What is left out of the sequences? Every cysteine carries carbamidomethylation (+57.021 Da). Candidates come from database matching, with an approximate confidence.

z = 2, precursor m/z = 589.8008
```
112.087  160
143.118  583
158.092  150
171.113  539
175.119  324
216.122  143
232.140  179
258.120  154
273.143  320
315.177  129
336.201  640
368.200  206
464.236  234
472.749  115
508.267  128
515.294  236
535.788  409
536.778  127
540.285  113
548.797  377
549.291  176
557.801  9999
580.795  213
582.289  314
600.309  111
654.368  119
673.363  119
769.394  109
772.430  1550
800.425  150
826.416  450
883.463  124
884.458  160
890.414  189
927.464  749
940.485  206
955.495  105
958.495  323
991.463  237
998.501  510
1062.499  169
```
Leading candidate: VATGDRTVM[+15.9949]GR (good)
Modifications: oxidation on M9
Molecular formula: C46H83N17O17S
Mass error: -0.3 ppm
Matched intensity: 75%
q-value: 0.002
From protein: Sodium/potassium-transporting ATPase subunit alpha-3 (Atp1a3, Q6PIC6)
Protein's organism: Mus musculus
Observed mass: 1177.587 Da
Residues the ladder does not order: V1-A2, T3-D5, T7-V8
Labelled peaks:
```
112.087  160 [immonium R-NH3]
143.118  583 [a2]
158.092  150 [y1-NH3]
171.113  539 [b2]
175.119  324 [y1]
216.122  143 [?]
232.140  179 [y2]
258.120  154 [?]
273.143  320 [?]
315.177  129 [y3-CH4SO]
336.201  640 [y6-CH4SO(2+)]
368.200  206 [y6(2+)]
464.236  234 [?]
472.749  115 [?]
508.267  128 [?]
515.294  236 [y5-CH4SO]
535.788  409 [?]
536.778  127 [?]
540.285  113 [?]
548.797  377 [?]
549.291  176 [?]
557.801  9999 [precursor-CH4SO(2+)]
580.795  213 [precursor-H2O(2+)]
582.289  314 [?]
600.309  111 [b6]
654.368  119 [?]
673.363  119 [?]
769.394  109 [?]
772.430  1550 [a8]
800.425  150 [b8]
826.416  450 [?]
883.463  124 [b9-CH4SO]
884.458  160 [?]
890.414  189 [y8-NH3]
927.464  749 [?]
940.485  206 [b10-CH4SO]
955.495  105 [?]
958.495  323 [?]
991.463  237 [y9-NH3]
998.501  510 [?]
1062.499  169 [y10-NH3]
```

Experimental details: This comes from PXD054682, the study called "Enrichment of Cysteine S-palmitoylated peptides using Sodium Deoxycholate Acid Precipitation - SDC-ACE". Organisms in this study: Acyrthosiphon pisum and Mus musculus. Experimental condition: material: tissue membrane protein fraction (pooled TMT mix of six tissues); tmt channels: kidney, heart, brain, liver, brown adipose tissue, white adipose tissue (2 replicates each), tissue mixture; extract: SDC-ACE enriched de-palmitoylated peptides; method: TMTpro labelling, high pH RP fractionation, Orbitrap Exploris 480, HCD; fraction: high pH fraction 03. Digestion of the proteins employed trypsin. Fragmentation by HCD.